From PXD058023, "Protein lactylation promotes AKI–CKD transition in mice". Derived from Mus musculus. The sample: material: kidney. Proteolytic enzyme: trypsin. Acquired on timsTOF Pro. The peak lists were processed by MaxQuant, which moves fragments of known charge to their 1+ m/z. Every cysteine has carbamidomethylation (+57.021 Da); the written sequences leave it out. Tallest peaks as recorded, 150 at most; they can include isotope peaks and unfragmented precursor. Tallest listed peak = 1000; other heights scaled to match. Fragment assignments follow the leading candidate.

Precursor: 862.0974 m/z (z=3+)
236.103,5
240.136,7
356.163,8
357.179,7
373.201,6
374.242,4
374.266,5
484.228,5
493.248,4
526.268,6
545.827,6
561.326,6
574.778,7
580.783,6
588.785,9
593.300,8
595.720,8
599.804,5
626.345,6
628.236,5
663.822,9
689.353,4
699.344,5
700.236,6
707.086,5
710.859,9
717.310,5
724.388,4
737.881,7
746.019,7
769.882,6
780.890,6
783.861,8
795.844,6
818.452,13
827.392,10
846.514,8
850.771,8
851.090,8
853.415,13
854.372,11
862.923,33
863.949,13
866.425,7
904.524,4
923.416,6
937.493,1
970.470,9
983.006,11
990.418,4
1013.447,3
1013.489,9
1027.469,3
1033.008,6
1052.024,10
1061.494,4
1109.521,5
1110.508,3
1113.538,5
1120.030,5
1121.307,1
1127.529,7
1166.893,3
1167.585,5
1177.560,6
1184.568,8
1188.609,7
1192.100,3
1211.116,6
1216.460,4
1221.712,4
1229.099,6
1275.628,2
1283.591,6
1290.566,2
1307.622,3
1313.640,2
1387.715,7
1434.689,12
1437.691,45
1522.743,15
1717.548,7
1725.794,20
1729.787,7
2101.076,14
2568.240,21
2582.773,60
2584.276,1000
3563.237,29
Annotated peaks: 484.23 b4 | 561.33 y5 | 574.78 b9-H2O++ | 588.79 y10++ | 818.45 y7 | 1127.53 b18++ | 1188.61 y19++ | 1522.74 b12 | 2101.08 y17 | 2584.28 p
Peptide call: AHFQHLMK(hib)SLENEDKEETLAK (very low)
Observed mass: 2583.270 Da